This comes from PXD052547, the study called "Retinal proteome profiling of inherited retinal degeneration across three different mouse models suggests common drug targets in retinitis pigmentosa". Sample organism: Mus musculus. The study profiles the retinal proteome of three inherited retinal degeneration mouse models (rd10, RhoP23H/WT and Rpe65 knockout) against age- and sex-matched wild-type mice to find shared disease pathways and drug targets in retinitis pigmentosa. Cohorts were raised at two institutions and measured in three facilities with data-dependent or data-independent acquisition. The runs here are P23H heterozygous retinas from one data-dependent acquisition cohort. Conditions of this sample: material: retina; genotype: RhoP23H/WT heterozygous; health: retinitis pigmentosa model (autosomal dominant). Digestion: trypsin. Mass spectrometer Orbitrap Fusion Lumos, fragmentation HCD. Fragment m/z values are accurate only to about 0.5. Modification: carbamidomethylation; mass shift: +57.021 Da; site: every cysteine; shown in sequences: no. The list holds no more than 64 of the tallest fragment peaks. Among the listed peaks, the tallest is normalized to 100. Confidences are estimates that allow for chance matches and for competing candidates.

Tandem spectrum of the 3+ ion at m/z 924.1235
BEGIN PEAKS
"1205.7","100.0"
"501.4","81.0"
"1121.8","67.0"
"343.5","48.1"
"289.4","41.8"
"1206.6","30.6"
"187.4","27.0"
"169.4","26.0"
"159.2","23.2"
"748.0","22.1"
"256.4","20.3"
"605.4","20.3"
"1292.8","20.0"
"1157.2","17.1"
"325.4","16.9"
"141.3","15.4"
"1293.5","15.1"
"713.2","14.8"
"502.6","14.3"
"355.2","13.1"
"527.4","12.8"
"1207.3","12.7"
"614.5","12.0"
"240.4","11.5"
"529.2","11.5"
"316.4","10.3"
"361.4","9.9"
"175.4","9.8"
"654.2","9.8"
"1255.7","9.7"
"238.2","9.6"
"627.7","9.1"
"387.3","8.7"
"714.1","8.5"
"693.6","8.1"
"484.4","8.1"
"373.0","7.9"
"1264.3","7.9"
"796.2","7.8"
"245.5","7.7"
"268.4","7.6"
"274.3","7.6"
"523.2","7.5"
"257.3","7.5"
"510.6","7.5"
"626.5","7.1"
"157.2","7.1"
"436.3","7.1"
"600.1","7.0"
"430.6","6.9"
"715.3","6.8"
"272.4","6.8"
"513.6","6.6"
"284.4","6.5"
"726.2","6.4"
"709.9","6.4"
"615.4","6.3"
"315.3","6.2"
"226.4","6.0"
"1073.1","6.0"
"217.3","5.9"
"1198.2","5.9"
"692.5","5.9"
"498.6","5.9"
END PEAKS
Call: VSSSPAPAVSWLYHN[+0.9840]EEVTTIPDNR - 75%
Measured neutral mass: 2769.349 Da
Marked peaks:
- y1, 175.4
- y2, 289.4
- y4, 501.4
- y5, 614.5
- y12^2, 713.2
- y18^2, 1073.1
- y19^2, 1121.8
- y20^2, 1157.2
- y21^2, 1205.7
- y23^2, 1292.8
- b2, 187.4
- b3, 274.3
- b4, 361.4
- b6, 529.2
- b7, 626.5
- y1-H2O, 157.2
- y2-NH3, 272.4
- y3-NH3, 387.3
- y4-NH3, 484.4
- b2-H2O, 169.4
- b3-H2O, 256.4
- imm(W), 159.2
- y4 13C, 502.6
- y5 13C, 615.4